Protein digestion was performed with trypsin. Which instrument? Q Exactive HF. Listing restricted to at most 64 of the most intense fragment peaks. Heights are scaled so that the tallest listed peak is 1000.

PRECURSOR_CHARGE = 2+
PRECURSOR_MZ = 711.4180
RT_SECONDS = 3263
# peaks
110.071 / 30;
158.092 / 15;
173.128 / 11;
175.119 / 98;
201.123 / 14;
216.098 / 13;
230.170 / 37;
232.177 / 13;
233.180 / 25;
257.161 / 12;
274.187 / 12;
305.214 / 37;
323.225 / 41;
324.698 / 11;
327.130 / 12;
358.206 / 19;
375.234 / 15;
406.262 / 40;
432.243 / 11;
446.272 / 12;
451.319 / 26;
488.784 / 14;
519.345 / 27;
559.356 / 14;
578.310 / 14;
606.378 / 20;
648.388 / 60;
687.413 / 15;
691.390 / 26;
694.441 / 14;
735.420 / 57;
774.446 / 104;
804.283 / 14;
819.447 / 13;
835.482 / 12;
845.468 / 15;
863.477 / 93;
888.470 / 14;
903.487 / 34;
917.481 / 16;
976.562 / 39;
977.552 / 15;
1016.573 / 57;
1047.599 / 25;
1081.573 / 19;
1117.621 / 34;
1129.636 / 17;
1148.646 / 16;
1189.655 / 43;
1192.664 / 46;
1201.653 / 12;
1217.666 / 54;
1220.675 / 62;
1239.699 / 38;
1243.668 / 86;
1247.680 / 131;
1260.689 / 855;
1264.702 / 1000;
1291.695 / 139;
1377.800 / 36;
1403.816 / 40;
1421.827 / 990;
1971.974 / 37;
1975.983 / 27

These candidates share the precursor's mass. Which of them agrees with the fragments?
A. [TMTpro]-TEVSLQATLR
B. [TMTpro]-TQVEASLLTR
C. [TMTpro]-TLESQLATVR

Answer: C
How many b and y ions match? 3 for A, 3 for B and 17 for C.

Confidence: 99%
Assigned peaks:
- 158.092: y1-NH3
- 175.119: y1
- 257.161: y2-NH3
- 274.187: y2
- 305.214: intact tag
- 358.206: y3-NH3
- 375.234: y3
- 406.262: b1
- 446.272: y4
- 519.345: b2
- 559.356: y5
- 648.388: b3
- 687.413: y6
- 735.420: b4
- 774.446: y7
- 835.482: a5
- 845.468: b5-H2O
- 863.477: b5
- 903.487: y8
- 976.562: b6
- 1016.573: y9
- 1047.599: b7
- 1148.646: b8
- 1421.827: p